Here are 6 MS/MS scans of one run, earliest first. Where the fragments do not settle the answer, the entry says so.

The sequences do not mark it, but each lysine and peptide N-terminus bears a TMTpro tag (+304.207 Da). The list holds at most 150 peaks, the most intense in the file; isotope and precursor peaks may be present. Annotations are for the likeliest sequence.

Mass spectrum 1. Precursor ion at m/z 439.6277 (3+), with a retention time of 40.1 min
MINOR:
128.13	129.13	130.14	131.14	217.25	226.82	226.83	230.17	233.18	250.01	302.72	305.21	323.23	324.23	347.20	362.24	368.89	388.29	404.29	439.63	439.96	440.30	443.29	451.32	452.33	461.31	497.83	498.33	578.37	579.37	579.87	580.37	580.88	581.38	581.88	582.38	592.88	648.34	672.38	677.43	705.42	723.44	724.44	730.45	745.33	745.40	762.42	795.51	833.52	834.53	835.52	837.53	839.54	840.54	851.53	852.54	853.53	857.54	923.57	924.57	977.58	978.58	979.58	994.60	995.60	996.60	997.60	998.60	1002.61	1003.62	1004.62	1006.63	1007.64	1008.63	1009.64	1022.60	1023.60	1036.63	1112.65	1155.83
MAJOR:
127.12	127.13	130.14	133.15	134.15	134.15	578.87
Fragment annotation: -
Assignment: no confident match

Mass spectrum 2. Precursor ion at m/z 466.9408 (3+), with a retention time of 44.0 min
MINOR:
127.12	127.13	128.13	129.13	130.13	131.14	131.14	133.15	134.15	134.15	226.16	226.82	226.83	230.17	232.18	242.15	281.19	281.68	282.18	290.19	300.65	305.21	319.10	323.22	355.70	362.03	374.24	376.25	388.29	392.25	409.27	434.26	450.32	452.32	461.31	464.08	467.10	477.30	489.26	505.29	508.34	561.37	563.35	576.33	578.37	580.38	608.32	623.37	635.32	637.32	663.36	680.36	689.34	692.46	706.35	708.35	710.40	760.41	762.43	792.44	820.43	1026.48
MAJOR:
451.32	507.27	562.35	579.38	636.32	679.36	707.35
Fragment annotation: y(1) +K (451.32), y(1)(2+) (226.16), y(2) +Q (579.38), y(2)(2+) (290.19), y(3) +L (692.46), b(1) +S (392.25), b(2) +D (507.27), b(3) +E (636.32), b(4) +A (707.35), b(5) +L (820.43), y(2)-H2O (561.37), y(2)-NH3 (562.35), y(2)-NH3(2+) (281.68), b(2)-H2O (489.26), b(4)-H2O (689.34), a(3) (608.32), a(4) (679.36), a(5) (792.44), LQ internal (242.15), cleaved tag (305.21), tag reporter (127.12), tag reporter (127.13), tag reporter (128.13), tag reporter (129.13), tag reporter (130.13), tag reporter (131.14), tag reporter (131.14), tag reporter (133.15), tag reporter (134.15), tag reporter (134.15), y(2)-NH3(2+) iso1 (282.18), y(1) iso1 (452.32), y(2)-NH3 iso1 (563.35), y(2) iso1 (580.38), b(3) iso1 (637.32), a(4) iso1 (680.36), b(4) iso1 (708.35)
Assignment: SDEALQK 90%
Precursor error: -0.4 ppm

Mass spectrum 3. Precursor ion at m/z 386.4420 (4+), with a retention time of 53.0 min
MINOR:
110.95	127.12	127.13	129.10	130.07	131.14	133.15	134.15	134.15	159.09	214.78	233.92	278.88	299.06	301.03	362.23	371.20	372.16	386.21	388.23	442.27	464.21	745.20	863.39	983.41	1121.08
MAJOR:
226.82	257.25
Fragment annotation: -
Assignment: none found

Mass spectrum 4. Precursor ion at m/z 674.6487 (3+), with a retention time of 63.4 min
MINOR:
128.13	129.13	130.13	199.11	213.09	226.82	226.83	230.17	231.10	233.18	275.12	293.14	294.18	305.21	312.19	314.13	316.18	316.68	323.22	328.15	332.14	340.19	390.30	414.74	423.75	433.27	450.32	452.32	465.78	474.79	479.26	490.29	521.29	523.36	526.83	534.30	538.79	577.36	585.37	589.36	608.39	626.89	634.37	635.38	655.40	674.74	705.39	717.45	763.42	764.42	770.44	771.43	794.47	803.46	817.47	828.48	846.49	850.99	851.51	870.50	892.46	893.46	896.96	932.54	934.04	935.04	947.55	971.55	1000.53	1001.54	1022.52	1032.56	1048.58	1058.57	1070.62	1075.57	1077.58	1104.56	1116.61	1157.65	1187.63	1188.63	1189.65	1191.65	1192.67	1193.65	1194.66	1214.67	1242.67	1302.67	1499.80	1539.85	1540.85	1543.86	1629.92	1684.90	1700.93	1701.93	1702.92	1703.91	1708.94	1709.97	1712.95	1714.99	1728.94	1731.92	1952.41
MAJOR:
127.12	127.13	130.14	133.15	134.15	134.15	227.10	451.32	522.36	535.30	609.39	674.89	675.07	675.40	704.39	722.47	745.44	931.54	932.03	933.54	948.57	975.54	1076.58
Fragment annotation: -
Assignment: unknown
Part of the spectrum fits: TEPLTETPELSAK/3 at m/z 675.39, with y(1) (451.32), y(2) (522.36), b(2) (535.30), y(3) (609.39), y(4) (722.47), b(4) (745.44), b(5) (846.49), y(5) (851.51), y(6) (948.57), b(6) (975.54), b(7) (1076.58), b(9) (1302.67)

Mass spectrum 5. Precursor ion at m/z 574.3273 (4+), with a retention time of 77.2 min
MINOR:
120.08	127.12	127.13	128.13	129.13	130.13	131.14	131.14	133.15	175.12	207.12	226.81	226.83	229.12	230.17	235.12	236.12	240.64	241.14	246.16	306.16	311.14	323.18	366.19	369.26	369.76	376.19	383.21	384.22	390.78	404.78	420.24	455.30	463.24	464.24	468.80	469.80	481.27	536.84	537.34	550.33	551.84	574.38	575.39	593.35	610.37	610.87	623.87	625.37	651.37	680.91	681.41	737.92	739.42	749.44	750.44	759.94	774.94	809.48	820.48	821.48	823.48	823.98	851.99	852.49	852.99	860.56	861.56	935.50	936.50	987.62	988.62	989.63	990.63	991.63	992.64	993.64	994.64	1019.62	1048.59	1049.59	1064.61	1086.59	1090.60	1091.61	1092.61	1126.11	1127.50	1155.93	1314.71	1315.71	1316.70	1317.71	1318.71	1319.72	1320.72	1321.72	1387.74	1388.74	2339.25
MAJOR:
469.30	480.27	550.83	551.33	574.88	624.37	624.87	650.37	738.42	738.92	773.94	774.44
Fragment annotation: -
Assignment: not identified

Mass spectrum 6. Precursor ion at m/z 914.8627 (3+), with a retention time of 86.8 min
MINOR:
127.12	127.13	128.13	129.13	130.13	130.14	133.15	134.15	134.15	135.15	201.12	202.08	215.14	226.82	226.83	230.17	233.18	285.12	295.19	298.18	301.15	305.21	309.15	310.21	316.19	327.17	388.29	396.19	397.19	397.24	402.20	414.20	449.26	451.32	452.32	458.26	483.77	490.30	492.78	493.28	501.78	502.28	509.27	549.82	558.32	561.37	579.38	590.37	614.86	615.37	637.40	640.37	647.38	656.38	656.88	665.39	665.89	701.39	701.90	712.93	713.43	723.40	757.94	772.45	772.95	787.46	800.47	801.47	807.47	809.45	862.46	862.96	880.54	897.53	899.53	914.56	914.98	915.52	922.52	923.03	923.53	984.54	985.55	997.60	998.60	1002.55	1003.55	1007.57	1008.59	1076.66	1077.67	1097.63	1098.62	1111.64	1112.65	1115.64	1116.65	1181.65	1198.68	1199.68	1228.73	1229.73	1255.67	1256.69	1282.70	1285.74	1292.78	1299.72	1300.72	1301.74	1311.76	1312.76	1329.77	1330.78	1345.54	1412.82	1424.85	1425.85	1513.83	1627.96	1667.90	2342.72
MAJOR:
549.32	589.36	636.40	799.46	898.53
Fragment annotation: y(1) +K (451.32), y(2) +Q (579.38), y(3) +G (636.40), y(4) +Y (799.46), y(5) +V (898.53), y(6) +V (997.60), y(7) +N (1111.64), y(8) +S (1198.68), y(9) +T (1299.72), y(10) +I (1412.82), b(2) +NA (490.30), b(3) +V (589.36), b(5) +PT (787.46), b(7) +QS (1002.55), b(8) +I (1115.64), b(9) +L (1228.73), b(10) +T (1329.77), y(8)-NH3 (1181.65), y(9)-NH3 (1282.70), b(7)-H2O (984.54), b(8)-H2O (1097.63), b(10)-H2O (1311.76), b(11)-H2O (1424.85), a(3) (561.37), SI internal (201.12), SN internal (202.08), LT internal (215.14), VPT internal (298.18), SNV internal (301.15), PTQ-H2O internal (309.15), TIT internal (316.19), PTQ internal (327.17), TSNV internal (402.20), PTQS internal (414.20), PTQSIL internal (640.37), cleaved tag (305.21), tag reporter (127.12), tag reporter (127.13), tag reporter (128.13), tag reporter (129.13), tag reporter (130.13), tag reporter (130.14), tag reporter (133.15), tag reporter (134.15), tag reporter (134.15), tag reporter (135.15), y(1) iso1 (452.32), b(3) iso1 (590.37), y(3) iso1 (637.40), y(4) iso1 (800.47), y(4) iso2 (801.47), y(5) iso1 (899.53), b(7)-H2O iso1 (985.55), y(6) iso1 (998.60), b(7) iso1 (1003.55), b(8)-H2O iso1 (1098.62), y(7) iso1 (1112.65), b(8) iso1 (1116.65), y(8) iso1 (1199.68), b(9) iso1 (1229.73), y(9) iso1 (1300.72), b(10)-H2O iso1 (1312.76), b(10) iso1 (1330.78), b(11)-H2O iso1 (1425.85)
Assignment: NAVPTQSILTITSNVVYGQK at M+1 90%

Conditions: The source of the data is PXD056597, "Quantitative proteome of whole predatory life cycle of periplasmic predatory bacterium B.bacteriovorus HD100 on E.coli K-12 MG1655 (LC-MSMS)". The sample was taken from Bdellovibrio bacteriovorus HD100. Sample conditions: strain: HD100 and K-12 MG1655; material: cell pellet; genotype: wild type; medium: Ca/HEPES buffer. The sample was digested using trypsin. For these measurements the instrument was Orbitrap Fusion Lumos.